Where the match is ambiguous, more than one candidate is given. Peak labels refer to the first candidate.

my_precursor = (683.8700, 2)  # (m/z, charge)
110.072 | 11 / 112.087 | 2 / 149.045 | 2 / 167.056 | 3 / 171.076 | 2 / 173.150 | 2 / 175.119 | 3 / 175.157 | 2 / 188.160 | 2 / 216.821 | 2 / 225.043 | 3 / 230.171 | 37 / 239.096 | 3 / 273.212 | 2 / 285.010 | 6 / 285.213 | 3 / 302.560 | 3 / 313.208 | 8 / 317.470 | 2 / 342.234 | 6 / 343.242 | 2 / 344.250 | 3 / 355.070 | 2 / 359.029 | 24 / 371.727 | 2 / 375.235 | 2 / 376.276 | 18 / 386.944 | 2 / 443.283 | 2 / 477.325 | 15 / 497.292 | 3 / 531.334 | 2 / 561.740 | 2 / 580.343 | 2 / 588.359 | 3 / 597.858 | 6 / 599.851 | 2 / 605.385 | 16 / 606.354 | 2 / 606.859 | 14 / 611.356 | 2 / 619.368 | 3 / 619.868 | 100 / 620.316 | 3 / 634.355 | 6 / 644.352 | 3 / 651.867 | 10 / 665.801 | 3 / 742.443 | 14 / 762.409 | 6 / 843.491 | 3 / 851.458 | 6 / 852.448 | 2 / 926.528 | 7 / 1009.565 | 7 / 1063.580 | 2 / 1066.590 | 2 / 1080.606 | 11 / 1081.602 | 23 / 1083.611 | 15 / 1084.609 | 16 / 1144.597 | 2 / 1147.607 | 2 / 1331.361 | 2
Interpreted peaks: y1 376.276, y2 477.325, y3 605.385, y4 742.443, y4 2+ 371.727, y5 843.491, y3-NH3 588.359, y6-CH4SO 926.528, parent-CH4SO 2+ 651.867, immonium H 110.072, intact tag 230.171
Best match: (tmt)-M(ox)M(ox)THQTK(tmt)
Estimated confidence: 99%
Elemental formula: C51[13C]8H101N13[15N]2O17S2; Monoisotopic mass: 1365.7150 Da; Bonds covered: 5 of 6; Precursor neutral mass: 1365.725 Da

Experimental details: Sample organism: Mus musculus. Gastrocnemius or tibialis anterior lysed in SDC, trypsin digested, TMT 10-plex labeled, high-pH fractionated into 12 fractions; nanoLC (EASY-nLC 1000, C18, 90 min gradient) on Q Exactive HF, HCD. Sample conditions: material: skeletal muscle. The enzyme used for digestion was trypsin. Instrument: Q Exactive HF.